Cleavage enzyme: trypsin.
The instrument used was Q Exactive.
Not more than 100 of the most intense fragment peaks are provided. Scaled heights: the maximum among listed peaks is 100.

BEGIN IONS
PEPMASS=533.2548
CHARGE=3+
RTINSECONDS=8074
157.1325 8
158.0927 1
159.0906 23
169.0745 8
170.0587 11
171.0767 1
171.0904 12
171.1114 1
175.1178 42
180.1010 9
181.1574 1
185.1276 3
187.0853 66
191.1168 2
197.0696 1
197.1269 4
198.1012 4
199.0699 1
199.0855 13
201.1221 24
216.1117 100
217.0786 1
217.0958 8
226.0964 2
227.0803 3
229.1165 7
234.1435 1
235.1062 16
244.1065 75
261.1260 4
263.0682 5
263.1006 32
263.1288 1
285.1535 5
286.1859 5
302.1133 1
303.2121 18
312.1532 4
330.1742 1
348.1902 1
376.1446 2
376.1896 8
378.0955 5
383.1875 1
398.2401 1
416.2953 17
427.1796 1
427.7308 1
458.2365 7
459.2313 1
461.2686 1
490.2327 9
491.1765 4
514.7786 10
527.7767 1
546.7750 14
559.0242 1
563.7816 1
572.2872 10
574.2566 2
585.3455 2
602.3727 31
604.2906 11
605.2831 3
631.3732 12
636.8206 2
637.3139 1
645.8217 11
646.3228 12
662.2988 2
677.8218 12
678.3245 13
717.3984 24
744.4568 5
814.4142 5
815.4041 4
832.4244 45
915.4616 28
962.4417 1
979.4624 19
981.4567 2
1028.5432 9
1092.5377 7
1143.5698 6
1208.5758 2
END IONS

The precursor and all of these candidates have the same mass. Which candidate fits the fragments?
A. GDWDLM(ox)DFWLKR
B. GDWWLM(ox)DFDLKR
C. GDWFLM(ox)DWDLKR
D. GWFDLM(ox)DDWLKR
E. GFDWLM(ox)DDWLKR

Answer: D
b and y ions matched to peaks: 4 for A, 3 for B, 9 for C, 13 for D and 10 for E.

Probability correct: 99%
Marked peaks: 216.11 a2; 244.11 b2; 832.42 y6; 175.12 y1; 263.10 internal FD; 602.37 y4; 915.46 y7-CH4SO; 717.40 y5; 201.12 internal DL-CO; 159.09 imm(W); 979.46 y7; 303.21 y2; 416.30 y3; 235.11 internal FD-CO; 546.78 y8++; 678.32 y10++ 13C; 646.32 y10-CH4SO++ 13C; 677.82 y10++; 604.29 y9++; 645.82 y10-CH4SO++; 572.29 y9-CH4SO++; 514.78 y8-CH4SO++; 490.23 y7++; 1028.54 y8-CH4SO; 458.24 y7-CH4SO++; 229.12 internal DL; 1092.54 y8; 1143.57 y9-CH4SO; 378.10 internal M(ox)DD; 814.41 y6-H2O; 286.19 y2-NH3; 263.07 internal M(ox)D; 261.13 internal LM(ox); 815.40 y6-NH3; 491.18 internal DLM(ox)D; 226.10 b2-H2O; 585.35 y4-NH3; 302.11 internal DW; 962.44 y7-NH3; 158.09 y1-NH3